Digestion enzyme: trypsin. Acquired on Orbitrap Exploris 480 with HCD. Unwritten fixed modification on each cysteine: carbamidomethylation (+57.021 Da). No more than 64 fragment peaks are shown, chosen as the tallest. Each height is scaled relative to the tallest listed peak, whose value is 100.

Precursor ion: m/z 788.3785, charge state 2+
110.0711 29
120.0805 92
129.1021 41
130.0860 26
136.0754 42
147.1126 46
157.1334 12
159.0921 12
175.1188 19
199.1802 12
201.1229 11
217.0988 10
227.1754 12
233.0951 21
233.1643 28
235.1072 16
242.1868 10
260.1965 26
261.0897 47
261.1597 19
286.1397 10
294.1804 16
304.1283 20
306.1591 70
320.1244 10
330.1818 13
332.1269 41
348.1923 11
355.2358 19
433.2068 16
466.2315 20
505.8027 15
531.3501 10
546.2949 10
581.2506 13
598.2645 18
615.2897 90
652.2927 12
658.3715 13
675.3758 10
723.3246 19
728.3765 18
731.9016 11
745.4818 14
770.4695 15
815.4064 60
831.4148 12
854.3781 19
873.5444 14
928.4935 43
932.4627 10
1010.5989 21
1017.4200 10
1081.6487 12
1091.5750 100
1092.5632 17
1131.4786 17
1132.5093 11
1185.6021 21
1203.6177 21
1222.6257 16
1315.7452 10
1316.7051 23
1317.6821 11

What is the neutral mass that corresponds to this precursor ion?
Neutral mass = 2 × (m/z − 1.00728) = 1574.742 Da.

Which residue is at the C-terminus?
R, arginine.

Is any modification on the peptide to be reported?
Nope.

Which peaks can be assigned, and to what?
y1 (175.1188) | y2 (306.1591) | y5 (615.2897) | y6 (728.3765) | y7 (815.4064) | y8 (928.4935) | b2 (235.1072) | y5-NH3 (598.2645) | b2-H2O (217.0988) | b3-H2O (304.1283) | internal LS (201.1229) | imm. F (120.0805) | imm. Y (136.0754)

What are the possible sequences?
FSSYYLSLPPDMR, 99%

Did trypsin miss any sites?
No.

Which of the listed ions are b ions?
b2.

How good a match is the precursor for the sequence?
The theoretical value, m/z 788.3792, yields a relative error of -0.9 ppm.